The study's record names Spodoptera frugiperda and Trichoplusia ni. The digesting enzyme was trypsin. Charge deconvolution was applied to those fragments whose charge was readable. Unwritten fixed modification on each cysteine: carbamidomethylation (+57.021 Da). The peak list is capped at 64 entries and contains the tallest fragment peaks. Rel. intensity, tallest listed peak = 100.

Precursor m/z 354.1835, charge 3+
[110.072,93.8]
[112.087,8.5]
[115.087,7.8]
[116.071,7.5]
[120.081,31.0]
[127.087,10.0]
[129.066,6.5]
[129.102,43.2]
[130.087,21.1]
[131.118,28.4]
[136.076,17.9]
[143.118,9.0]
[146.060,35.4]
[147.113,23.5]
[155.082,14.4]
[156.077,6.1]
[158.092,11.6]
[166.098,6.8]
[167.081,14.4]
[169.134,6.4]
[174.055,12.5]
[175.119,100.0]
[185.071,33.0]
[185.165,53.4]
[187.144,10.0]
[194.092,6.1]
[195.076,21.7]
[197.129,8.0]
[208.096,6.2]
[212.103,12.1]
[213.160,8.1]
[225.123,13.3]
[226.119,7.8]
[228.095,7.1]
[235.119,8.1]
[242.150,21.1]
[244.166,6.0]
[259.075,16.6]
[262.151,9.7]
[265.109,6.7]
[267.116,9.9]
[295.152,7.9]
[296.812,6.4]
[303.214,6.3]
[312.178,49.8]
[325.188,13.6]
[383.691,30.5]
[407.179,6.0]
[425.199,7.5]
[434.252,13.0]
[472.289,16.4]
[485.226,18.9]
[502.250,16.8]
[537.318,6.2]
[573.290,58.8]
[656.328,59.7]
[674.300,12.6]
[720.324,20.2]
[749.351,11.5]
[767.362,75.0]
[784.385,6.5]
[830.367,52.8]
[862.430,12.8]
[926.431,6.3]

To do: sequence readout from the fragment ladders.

From precursor m/z 354.1835 and charge 3+, the neutral mass comes to 1059.529 Da.

y series, read from the C-terminus, beginning at water plus a proton (19.018):
y1 175.119: +156.101 = R
y2 312.178: +137.059 = H
y3 502.250: +190.072 = W(+3.99)
y4 573.290: +71.040 = A
y5 720.324: +147.034 = M(+15.99)
Going from the last y ion to the whole peptide (MH+): 340.21 = a gap that this step does not resolve

These singly charged ions give only part of the sequence: (340.21 Da)M[Oxidation]AW[Trp->Kynurenin]HR.

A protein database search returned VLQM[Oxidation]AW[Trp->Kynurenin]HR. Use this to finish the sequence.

VLQ accounts for the 340.21 gap (calc. 340.211).
The whole peptide comes to 1059.528 Da, against 1059.529 measured.

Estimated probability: 0.90
Assignments: 175.119 -> y1 | 110.072 -> immonium H | 656.328 -> y5-CH4SO | 573.290 -> y4 | 185.165 -> a2 | 312.178 -> y2 | 720.324 -> y5 | 485.226 -> y3-NH3 | 502.250 -> y3 | 158.092 -> y1-NH3 | 112.087 -> immonium R-NH3 | 213.160 -> b2 | 295.152 -> y2-NH3 | 784.385 -> y6-CH4SO